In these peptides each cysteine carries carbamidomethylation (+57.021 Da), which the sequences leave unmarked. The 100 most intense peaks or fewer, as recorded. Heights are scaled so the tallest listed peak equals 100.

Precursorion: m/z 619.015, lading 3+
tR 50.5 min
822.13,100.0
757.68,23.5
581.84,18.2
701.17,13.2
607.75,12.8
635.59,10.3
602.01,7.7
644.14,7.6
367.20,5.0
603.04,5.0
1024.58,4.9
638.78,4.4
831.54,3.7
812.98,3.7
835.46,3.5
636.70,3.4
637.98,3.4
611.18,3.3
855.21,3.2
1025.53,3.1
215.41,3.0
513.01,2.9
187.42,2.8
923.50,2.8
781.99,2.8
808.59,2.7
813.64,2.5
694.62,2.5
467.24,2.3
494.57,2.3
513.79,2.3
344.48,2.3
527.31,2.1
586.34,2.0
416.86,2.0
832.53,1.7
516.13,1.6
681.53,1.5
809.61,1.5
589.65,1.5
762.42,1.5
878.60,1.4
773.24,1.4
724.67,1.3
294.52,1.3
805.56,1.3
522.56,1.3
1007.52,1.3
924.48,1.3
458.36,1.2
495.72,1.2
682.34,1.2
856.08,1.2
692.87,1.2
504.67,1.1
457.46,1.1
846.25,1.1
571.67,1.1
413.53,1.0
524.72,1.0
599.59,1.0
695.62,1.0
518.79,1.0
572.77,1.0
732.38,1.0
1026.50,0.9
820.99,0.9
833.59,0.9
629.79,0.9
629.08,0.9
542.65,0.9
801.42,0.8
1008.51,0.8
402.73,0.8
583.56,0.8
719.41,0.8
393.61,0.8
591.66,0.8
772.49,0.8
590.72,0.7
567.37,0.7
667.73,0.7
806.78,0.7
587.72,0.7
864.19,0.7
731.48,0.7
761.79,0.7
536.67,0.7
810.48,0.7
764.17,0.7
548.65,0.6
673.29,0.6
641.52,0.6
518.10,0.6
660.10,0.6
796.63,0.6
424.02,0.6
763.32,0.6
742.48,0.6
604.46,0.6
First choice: VHTLALPVTDNISTVFK
Confidence: 99%
Mods: none; Calculated mass: 1854.0251 Da; Explained intensity: 14%; Protein match: COP-II coat subunit (CHLRE_01g035850v5, A0A2K3E722); Taxon: Chlamydomonas reinhardtii; Precursor neutral mass: 1854.023 Da; Order not shown by the fragments: V1-L6, P7-V8, N11-I12, S13-F16
Peak labels: 513.01 (y9++), 611.18 (y11++), 635.59 (b6), 636.70 (b6 13C), 637.98 (b12++), 808.59 (y7), 809.61 (y7 13C), 831.54 (b8), 832.53 (b8 13C), 855.21 (b16++), 923.50 (y8), 924.48 (y8 13C), 1024.58 (y9), 1025.53 (y9 13C)

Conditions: Biological source: Chlamydomonas reinhardtii. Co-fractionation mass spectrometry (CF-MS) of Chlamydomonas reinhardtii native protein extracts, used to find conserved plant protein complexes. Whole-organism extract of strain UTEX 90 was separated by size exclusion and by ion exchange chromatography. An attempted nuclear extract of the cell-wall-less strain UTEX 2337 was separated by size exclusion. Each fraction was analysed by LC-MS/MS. Experimental condition: run type: fraction series; material: whole cells; fraction: 50. Protein cleavage by trypsin. Frag. method: CID. Fragment m/z values are accurate only to about 0.5.